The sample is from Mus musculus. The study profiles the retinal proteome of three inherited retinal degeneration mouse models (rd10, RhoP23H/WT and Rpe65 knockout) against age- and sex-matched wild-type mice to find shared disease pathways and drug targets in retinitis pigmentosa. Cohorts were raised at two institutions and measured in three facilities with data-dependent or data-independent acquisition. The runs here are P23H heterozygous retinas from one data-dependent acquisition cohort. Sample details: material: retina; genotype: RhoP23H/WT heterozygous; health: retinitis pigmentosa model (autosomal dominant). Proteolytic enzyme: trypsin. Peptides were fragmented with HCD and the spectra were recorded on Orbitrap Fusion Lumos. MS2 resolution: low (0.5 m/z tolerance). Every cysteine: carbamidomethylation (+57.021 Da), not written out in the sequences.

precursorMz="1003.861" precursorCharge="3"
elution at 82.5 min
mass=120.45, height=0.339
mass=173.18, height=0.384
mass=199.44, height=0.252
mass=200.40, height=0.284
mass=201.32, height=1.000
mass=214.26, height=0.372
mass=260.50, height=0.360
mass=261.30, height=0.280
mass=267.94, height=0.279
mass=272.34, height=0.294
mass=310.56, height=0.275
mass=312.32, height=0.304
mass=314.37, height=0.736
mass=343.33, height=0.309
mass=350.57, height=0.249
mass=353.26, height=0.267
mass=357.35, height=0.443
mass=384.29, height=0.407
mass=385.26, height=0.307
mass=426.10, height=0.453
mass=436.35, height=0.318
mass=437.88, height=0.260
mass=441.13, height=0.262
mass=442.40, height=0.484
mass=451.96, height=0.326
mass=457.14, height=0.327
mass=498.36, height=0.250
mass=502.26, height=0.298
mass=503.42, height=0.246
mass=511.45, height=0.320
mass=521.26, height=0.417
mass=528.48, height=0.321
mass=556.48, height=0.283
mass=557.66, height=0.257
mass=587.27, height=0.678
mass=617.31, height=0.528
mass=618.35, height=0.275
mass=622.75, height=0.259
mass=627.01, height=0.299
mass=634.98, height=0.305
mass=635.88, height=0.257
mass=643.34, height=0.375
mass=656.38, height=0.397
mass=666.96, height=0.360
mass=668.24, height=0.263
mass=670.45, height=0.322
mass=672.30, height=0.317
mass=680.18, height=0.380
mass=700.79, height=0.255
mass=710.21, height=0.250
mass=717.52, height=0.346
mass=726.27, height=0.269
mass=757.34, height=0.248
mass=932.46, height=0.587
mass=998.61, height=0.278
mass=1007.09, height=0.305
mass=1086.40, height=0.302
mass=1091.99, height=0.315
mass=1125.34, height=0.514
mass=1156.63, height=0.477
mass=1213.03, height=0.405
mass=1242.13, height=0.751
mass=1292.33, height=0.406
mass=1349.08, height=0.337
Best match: TVLLTGLEGIPVDEETGEDLLN[Deamidated]IHFQR, more likely than not
Assignments: 120.45: imm F | 173.18: a2 | 201.32: b2 | 314.37: b3 | 528.48: b5 | 587.27: y4 | 1007.09: y17++ | 1091.99: y19++ | 1156.63: y9 or y20++ | 1213.03: y21++ | 1292.33: y23++ | 1349.08: y24++